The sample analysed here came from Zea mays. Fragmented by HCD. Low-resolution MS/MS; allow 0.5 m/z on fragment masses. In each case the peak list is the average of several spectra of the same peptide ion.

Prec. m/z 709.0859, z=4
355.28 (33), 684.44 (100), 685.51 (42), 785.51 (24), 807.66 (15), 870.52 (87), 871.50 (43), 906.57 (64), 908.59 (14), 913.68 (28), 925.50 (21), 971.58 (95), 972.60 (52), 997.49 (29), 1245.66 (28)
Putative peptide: GYIWPHSPDNYLQQYTSVVDDAHK - 0.60
Peak assignments: 355.28 [y3], 684.44 [y6], 685.51 [y6 M+1], 870.52 [y8], 871.50 [y8 M+1], 971.58 [y9], 972.60 [y9 M+1], 1245.66 [y11-NH3]